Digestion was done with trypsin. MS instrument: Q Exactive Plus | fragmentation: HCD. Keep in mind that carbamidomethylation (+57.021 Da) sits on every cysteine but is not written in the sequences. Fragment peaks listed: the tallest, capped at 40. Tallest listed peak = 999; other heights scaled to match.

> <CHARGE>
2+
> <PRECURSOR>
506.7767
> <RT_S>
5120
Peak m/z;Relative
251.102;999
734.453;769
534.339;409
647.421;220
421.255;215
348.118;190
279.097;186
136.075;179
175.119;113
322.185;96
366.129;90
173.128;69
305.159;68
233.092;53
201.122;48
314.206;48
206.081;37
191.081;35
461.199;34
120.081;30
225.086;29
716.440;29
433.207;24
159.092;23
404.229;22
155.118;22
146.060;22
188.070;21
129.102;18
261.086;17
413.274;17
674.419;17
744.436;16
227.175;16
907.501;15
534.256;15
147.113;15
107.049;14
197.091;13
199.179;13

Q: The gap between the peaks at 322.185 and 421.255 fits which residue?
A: Gap: 99.070 | Match: valine (V) | Residue mass: 99.068

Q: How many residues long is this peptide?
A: Peptide length = 8 residues.

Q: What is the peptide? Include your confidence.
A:
#1 DYSLLVFR 99%

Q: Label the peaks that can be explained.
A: 120.081 imm F; 136.075 imm Y; 173.128 internal-SL-CO; 175.119 y1; 199.179 internal-LL-CO; 201.122 internal-SL; 227.175 internal-LL; 251.102 a2; 261.086 b2-H2O; 279.097 b2; 305.159 y2-NH3; 314.206 internal-SLL; 322.185 y2; 348.118 b3-H2O; 366.129 b3; 404.229 y3-NH3; 413.274 internal-SLLV; 421.255 y3; 461.199 b4-H2O; 534.339 y4; 647.421 y5; 716.440 y6-H2O; 734.453 y6

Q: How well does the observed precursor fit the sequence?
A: Calculation gives m/z 506.7767, hence an error of -0.1 ppm.